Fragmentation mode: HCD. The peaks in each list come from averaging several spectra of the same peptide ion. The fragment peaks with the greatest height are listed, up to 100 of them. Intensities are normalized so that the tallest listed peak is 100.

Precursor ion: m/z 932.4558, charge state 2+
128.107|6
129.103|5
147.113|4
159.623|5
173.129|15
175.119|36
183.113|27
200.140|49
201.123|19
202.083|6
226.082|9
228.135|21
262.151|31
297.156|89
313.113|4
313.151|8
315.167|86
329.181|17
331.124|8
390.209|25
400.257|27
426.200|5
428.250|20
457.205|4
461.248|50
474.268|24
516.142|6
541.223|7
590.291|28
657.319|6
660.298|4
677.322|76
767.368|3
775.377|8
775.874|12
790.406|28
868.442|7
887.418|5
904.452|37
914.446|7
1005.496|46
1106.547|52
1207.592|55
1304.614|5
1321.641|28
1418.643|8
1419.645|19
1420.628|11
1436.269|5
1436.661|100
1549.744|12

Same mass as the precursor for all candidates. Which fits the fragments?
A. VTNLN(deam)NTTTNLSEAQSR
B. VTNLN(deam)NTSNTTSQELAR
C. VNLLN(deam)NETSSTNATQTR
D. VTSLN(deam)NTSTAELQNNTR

Option: A; peptide: VTNLN(deam)NTTTNLSEAQSR. The b and y ion matches total 19 for A, 11 for B, 1 for C and 3 for D.

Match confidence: 0.95
Peak identities: y1 175.12; y2 262.15; y3 390.21; y4 461.25; y5 590.29; y6 677.32; y7 790.41; y8 904.45; y9 1005.50; y10 1106.55; y11 1207.59; y12 1321.64; y13 1436.66; y14 1549.74; y14^2 775.38; b2 201.12; b3 315.17; b4 428.25; b6 657.32; y6-17 660.30; y8-17 887.42; y12-17 1304.61; y13-18 1418.64; y13-17 1419.65; b2-18 183.11; b3-18 297.16; a2 173.13; a4 400.26; internal NL-28 200.14; internal NL 228.14; internal N(deam)NT-18 313.11; internal TNL 329.18; internal N(deam)NT 331.12; internal NLN(deam)N 457.21; y14^2+i 775.87; y13-17+i 1420.63